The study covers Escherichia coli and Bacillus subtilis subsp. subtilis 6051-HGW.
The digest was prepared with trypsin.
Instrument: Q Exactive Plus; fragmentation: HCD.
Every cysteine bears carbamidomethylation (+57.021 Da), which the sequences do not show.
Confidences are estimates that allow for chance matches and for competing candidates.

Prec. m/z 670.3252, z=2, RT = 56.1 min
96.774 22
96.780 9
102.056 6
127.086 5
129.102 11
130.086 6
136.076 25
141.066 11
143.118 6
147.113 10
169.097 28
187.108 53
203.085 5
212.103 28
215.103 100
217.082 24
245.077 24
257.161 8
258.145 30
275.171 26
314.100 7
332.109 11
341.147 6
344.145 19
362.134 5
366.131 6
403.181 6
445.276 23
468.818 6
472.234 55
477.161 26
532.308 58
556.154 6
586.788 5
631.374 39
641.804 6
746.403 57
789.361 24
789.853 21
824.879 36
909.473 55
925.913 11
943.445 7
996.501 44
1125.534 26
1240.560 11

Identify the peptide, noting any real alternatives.
VDESYDVSGIQK
Conf.: secure, 99%

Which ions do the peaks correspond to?
y1 +K = 147.113, y2 +Q = 275.171, y4 +GI = 445.276, y5 +S = 532.308, y6 +V = 631.374, y7 +D = 746.403, y8 +Y = 909.473, y9 +S = 996.501, y10 +E = 1125.534, y11 +D = 1240.560, b2 +VD = 215.103, b3 +E = 344.145, y1-H2O = 129.102, y1-NH3 = 130.086, y2-H2O = 257.161, y2-NH3 = 258.145, a2 = 187.108, ES internal = 217.082, DE internal = 245.077, DES-H2O internal = 314.100, DES internal = 332.109, SYD internal = 366.131, immonium E = 102.056, immonium Y = 136.076

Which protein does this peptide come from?
Sulfate adenylyltransferase (sat, O34764, Bacillus subtilis), residues 14 to 25.

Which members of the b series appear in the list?
b2 and b3.

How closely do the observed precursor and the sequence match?
The error is +4.1 ppm relative to the theoretical m/z of 670.3224.

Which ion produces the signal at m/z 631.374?
The peak at m/z 631.374 is y6: the last 6 residues (VSGIQK), charge 1+.